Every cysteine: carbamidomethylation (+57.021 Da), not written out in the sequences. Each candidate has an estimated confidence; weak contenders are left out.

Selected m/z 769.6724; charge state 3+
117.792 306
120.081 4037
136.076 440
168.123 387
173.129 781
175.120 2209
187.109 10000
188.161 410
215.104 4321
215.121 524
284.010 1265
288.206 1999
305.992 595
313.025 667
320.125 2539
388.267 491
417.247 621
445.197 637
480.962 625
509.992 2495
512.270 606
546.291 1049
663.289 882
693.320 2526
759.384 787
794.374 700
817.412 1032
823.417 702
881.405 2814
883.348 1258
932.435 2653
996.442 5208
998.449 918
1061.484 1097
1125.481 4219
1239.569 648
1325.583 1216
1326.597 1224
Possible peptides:
  DVFGDFSDVSLEDSTM[Oxidation]EEIR [99%]
Chemical formula: C97H147N23O40S
Calculated monoisotopic mass: 2305.9896 Da
Precursor error: +2.5 ppm
Intensity explained: 81%
Bonds covered: 12 of 19
From protein: Uncharacterized protein C19orf44 (C19orf44, Q9H6X5)
Taxon: Homo sapiens
Precursor neutral mass: 2305.995 Da
Residues whose order the peaks leave open: D1-V2, F3-D8, S10-L11
Assignments: 187.109 (a2), 996.442 (y8), 215.104 (b2), 1125.481 (y9), 120.081 (Imm-F), 881.405 (y7), 932.435 (y8-64), 320.125 (int FGD), 693.320 (y5), 175.120 (y1), 288.206 (y2), 883.348 (b8), 1326.597 (y11+i), 1325.583 (y11), 1061.484 (y9-64), 546.291 (y4), 817.412 (y7-64), 663.289 (y11^2), 794.374 (y6), 445.197 (int SLED), 417.247 (y3)

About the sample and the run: Organism: Homo sapiens. The peptides come from proteins digested with trypsin. Peptides were fragmented with HCD.